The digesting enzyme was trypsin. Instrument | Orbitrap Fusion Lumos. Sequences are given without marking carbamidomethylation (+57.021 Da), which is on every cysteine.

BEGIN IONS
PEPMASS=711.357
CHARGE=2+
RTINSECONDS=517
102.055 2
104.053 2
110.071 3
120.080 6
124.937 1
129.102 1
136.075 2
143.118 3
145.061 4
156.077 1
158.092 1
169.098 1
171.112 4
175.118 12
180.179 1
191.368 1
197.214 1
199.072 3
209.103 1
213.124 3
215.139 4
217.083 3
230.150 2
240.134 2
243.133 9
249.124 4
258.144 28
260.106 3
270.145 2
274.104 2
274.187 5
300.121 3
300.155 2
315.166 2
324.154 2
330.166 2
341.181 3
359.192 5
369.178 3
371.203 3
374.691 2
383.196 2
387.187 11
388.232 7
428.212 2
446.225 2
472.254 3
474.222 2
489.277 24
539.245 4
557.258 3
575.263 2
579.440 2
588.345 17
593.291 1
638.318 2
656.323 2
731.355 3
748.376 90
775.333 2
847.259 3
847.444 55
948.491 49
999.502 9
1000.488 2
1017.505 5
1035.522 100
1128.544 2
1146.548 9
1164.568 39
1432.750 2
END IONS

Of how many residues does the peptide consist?
13 residues long.

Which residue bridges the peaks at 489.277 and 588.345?
The gap is 99.068, which matches valine (V), residue mass 99.068.

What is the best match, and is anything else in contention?
SGLESTVCVTNVR
Conf.: near certain

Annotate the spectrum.
175.118 (y1), 274.187 (y2), 388.232 (y3), 489.277 (y4), 588.345 (y5), 748.376 (y6), 374.691 (y6^2), 847.444 (y7), 948.491 (y8), 1035.522 (y9), 1164.568 (y10), 145.061 (b2), 258.144 (b3), 387.187 (b4), 474.222 (b5), 575.263 (b6), 158.092 (y1-17), 371.203 (y3-17), 472.254 (y4-17), 731.355 (y6-17), 1017.505 (y9-18), 1146.548 (y10-18), 240.134 (b3-18), 369.178 (b4-18), 557.258 (b6-18), 656.323 (b7-18), 230.150 (a3), 359.192 (a4), 446.225 (a5), 143.118 (internal GL-28), 171.112 (internal GL), 199.072 (internal ES-18), 215.139 (internal LE-28), 217.083 (internal ES), 243.133 (internal LE), 260.106 (internal VC), 300.155 (internal GLE), 315.166 (internal VTN), 330.166 (internal LES), 102.055 (immonium E)